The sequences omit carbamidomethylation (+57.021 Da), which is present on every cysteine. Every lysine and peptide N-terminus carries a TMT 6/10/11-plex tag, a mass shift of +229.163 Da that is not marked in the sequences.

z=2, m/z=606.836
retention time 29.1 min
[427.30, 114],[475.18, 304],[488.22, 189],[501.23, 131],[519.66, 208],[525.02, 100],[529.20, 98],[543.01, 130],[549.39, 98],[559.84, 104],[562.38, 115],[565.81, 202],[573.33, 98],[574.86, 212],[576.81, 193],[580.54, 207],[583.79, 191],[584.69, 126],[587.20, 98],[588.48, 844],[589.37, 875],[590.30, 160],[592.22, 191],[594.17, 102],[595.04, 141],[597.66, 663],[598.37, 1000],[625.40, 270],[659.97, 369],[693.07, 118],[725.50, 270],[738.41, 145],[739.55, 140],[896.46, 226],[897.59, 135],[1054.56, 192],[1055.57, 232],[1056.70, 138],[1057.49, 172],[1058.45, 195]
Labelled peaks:
488.22 → y4
625.40 → y5
738.41 → y6
896.46 → y8
475.18 → b3
588.48 → b4
725.50 → b5
597.66 → parent-H2O^2+
897.59 → y8 13C
Ranked matches: {"SSAIHQQGR": 0.99}
Modified residues: only the fixed ones; Protein match: Ectopic P granules protein 5 homolog (EPG5, Q9HCE0); Residues whose order the peaks leave open: S2-A3, Q6-R9

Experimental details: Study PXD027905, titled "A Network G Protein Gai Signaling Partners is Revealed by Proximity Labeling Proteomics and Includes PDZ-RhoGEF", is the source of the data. The sample derives from Homo sapiens. The digest was prepared with trypsin. Mass spectrometer Orbitrap Fusion, fragmentation CID. Fragment tolerance: 0.5 m/z.